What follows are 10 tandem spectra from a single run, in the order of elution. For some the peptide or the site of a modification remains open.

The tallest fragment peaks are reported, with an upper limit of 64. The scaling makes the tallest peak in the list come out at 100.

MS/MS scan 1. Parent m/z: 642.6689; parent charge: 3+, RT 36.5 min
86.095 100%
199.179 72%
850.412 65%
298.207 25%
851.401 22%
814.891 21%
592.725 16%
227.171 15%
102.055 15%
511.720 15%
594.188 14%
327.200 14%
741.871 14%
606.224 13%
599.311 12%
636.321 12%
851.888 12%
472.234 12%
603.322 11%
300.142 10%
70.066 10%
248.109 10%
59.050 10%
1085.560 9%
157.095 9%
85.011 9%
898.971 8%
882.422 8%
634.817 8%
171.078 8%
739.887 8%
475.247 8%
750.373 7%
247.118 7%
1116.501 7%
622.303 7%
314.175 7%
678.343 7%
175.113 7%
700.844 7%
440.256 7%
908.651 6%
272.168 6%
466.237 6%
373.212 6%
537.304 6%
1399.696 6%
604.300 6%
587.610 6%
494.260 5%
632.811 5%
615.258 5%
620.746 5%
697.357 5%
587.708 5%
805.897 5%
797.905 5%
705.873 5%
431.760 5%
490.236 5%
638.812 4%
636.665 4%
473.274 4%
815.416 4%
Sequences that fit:
1) IIAETGAGQHGVATATVCAR [65%]
Ions assigned:
* 1085.56 = y11
* 750.37 = y16++
* 814.89 = y17++
* 850.41 = y18++
* 298.21 = b3
* 603.32 = b13++
* 739.89 = b16++
* 466.24 = y10-NH3++
* 741.87 = y16-NH3++
* 805.90 = y17-H2O++
* 199.18 = a2
* 636.67 = parent-H2O+++
* 86.10 = imm L/I
* 102.06 = imm E

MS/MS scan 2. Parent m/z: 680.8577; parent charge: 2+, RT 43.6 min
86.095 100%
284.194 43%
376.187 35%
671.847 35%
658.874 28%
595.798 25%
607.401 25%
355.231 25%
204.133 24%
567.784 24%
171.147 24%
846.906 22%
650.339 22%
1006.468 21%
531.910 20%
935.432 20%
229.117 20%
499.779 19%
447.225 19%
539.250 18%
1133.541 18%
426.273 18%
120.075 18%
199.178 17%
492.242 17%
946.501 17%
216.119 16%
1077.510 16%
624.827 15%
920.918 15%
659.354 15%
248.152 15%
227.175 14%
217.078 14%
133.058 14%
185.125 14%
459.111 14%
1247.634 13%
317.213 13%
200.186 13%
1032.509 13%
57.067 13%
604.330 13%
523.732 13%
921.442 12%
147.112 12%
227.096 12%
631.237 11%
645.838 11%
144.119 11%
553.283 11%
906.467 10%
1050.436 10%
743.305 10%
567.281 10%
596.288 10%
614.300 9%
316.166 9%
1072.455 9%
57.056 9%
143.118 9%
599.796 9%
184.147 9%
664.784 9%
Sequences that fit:
1) GILAADEST(fo)GTIGK [40%]
2) GILAADESTGT(fo)IGK [40%]
3) GILAADES(fo)TGTIGK [5%]
Too few site-determining ions to place the modification firmly.
Ions assigned (top candidate):
* 147.11 = y1
* 204.13 = y2
* 317.21 = y3
* 604.33 = y6
* 935.43 = y9
* 1006.47 = y10
* 1077.51 = y11
* 539.25 = y11++
* 595.80 = y12++
* 284.19 = b3
* 355.23 = b4
* 426.27 = b5
* 143.12 = a2
* 671.85 = parent-H2O++
* 86.10 = imm L/I

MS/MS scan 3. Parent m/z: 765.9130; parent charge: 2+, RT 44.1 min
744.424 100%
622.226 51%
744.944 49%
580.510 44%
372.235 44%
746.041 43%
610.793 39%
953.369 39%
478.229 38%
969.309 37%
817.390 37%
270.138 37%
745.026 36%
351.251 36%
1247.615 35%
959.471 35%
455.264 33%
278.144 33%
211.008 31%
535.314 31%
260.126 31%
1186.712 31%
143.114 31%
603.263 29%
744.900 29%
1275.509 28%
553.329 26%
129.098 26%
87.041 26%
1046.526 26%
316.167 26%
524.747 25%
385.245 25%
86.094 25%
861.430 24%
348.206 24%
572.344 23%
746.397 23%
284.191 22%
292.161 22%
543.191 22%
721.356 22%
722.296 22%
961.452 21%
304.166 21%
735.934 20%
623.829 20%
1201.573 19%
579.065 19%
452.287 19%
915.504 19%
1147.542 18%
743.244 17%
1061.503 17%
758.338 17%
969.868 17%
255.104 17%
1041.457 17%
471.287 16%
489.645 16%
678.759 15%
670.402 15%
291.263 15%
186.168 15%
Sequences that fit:
1) VAIVTGGASGIGEATAR with an M+1 precursor [50%]
Ions assigned:
* 861.43 = y9
* 1046.53 = y12
* 623.83 = y14++
* 86.09 = imm L/I

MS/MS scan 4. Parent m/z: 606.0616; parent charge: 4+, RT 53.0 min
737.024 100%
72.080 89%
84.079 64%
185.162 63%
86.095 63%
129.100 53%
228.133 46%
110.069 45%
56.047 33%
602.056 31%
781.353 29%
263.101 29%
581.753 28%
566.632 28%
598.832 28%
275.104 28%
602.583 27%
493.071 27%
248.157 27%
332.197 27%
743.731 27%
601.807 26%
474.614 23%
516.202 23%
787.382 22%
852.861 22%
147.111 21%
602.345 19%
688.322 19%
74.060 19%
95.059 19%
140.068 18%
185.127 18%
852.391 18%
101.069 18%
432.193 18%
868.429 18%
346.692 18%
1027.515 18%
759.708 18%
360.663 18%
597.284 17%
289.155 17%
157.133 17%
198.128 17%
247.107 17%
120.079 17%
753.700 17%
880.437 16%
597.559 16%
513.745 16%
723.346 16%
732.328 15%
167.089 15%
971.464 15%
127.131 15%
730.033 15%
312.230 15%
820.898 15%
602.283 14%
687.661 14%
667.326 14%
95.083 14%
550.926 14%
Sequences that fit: unidentified

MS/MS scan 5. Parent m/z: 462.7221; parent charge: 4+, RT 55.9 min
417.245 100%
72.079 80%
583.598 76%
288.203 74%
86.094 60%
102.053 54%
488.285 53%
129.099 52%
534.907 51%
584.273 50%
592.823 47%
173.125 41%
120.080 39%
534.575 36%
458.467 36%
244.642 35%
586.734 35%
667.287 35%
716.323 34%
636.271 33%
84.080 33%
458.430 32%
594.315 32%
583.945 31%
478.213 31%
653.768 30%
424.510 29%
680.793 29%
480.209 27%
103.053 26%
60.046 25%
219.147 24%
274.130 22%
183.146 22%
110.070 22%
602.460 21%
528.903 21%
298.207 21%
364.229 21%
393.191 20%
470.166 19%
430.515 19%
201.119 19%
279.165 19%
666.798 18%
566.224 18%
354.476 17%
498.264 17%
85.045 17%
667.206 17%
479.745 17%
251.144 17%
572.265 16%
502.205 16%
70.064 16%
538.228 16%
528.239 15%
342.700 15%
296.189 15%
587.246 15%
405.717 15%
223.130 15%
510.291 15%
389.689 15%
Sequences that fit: not identified

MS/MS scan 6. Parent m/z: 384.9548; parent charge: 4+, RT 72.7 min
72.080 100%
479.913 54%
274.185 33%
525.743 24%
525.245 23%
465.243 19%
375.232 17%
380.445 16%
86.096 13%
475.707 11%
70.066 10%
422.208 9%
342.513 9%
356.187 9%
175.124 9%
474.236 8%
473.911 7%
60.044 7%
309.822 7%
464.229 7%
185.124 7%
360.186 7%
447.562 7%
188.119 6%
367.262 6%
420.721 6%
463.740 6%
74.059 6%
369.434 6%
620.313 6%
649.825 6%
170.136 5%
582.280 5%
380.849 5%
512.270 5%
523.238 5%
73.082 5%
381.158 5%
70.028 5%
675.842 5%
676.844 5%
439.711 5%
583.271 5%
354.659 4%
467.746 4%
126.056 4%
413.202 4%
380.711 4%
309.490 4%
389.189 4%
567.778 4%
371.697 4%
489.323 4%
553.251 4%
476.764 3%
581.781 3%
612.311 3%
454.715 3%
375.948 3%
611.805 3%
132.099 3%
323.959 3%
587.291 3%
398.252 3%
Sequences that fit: unassigned

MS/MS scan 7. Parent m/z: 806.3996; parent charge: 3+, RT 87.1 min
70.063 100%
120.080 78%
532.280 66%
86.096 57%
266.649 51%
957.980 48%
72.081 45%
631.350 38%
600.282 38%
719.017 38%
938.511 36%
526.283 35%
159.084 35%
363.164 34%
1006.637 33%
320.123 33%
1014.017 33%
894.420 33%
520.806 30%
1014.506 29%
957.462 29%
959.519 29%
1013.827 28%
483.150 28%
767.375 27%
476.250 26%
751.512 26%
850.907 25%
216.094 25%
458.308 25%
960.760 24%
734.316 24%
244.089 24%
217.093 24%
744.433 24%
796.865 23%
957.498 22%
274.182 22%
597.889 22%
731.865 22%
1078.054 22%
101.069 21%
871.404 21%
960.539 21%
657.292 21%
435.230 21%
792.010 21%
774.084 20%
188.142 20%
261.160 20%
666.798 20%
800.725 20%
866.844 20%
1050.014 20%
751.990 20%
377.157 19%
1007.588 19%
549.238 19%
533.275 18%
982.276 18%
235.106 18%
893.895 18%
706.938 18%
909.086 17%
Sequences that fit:
1) FDGALNVDVTEFQTNLVPYPR + a sodium ion in place of a proton (+21.982 Da) (site open) [90%]
Ions assigned:
* 435.23 = y3
* 532.28 = y4
* 266.65 = y4++
* 631.35 = y5
* 744.43 = y6
* 959.52 = y8
* 850.91 = y14++
* 957.46 = y16++
* 1014.02 = y17++
* 320.12 = b3
* 600.28 = b6-H2O
* 235.11 = a2
* 800.73 = parent-NH3+++
* 244.09 = int(DGA)
* 70.06 = imm P
* 72.08 = imm V
* 86.10 = imm L/I
* 101.07 = imm Q
* 120.08 = imm F

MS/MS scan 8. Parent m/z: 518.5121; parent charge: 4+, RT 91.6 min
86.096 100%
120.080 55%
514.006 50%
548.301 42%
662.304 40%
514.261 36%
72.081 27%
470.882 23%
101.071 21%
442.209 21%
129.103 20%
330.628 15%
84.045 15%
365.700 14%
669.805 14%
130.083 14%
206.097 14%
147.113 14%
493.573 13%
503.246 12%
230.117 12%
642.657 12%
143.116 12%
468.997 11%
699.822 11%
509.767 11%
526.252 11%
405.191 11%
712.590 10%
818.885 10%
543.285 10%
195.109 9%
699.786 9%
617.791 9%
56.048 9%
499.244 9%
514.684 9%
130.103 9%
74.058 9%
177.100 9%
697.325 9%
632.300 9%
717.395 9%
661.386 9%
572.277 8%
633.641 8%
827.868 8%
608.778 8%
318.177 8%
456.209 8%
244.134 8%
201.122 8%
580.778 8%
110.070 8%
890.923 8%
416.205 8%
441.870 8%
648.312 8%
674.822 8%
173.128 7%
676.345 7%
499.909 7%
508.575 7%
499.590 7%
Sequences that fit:
1) FGIVEGLMTTVHSITATQK and a calcium ion in place of two protons (+37.947 Da), position not fixed by the fragments [25%]
Ions assigned:
* 147.11 = y1
* 548.30 = y5
* 661.39 = y6
* 318.18 = b3
* 662.30 = b12++
* 129.10 = y1-H2O
* 818.89 = y15-H2O++
* 177.10 = a2
* 514.01 = parent-H2O++++
* 173.13 = int(TV-CO)
* 201.12 = int(TV)
* 72.08 = imm V
* 84.05 = imm Q-NH3
* 86.10 = imm L/I
* 101.07 = imm Q
* 110.07 = imm H
* 120.08 = imm F
* 514.26 = parent-H2O++++ 13C

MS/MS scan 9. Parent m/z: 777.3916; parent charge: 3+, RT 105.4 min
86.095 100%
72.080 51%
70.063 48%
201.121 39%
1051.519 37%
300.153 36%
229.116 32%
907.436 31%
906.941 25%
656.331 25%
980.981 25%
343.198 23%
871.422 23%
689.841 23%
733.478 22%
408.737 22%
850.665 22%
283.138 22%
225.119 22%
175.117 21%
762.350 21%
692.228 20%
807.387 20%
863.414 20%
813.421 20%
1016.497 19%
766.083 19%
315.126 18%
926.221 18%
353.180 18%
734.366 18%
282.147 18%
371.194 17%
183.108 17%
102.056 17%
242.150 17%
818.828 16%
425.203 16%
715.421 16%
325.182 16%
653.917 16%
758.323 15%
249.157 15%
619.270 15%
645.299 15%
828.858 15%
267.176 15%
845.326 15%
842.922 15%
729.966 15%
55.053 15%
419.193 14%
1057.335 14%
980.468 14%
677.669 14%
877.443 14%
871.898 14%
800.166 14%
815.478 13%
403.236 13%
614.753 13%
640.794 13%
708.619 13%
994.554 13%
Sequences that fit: unknown

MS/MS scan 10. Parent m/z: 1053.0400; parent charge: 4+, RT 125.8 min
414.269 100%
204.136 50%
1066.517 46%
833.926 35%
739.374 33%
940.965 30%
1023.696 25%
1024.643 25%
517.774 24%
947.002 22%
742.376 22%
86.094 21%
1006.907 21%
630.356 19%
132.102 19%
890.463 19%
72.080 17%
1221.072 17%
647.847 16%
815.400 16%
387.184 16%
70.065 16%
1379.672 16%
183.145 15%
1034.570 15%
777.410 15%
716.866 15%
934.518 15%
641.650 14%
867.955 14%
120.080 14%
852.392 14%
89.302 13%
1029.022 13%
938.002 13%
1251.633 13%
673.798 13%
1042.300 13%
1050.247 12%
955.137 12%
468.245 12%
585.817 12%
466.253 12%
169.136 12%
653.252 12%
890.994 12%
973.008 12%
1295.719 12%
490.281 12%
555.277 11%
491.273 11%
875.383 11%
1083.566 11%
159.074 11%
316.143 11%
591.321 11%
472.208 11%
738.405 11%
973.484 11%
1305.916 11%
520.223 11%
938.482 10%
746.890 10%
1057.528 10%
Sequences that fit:
1) AAIRDPDPVVFLENELLYGESFPVSAEALDSSFCLPIGK [90%]
Elemental formula: C192H294N44O60S
Precursor mass error: +6.7 ppm
Ions assigned:
* 204.14 = y2
* 414.27 = y4
* 630.36 = y6
* 1066.52 = y10
* 1379.67 = y13
* 940.97 = y18++
* 739.37 = b7
* 468.25 = b9++
* 1034.57 = b10
* 591.32 = b11++
* 833.93 = b15++
* 890.46 = b16++
* 947.00 = b17++
* 716.87 = y14-H2O++
* 938.00 = b17-H2O++
* 938.48 = b17-NH3++
* 159.07 = int(SA)
* 387.18 = int(VSAE)
* 555.28 = int(PVSAEA)
* 70.07 = imm P
* 72.08 = imm V
* 86.09 = imm L/I
* 120.08 = imm F

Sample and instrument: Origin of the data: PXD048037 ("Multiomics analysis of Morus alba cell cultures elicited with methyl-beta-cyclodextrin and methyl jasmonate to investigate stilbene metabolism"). The sample comes from Morus alba. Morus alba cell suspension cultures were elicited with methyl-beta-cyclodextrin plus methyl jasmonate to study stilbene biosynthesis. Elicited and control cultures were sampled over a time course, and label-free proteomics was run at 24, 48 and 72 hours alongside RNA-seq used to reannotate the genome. Cleavage enzyme: trypsin. The spectra come from 6550 iFunnel Q-TOF LC/MS, and fragmentation was by CID.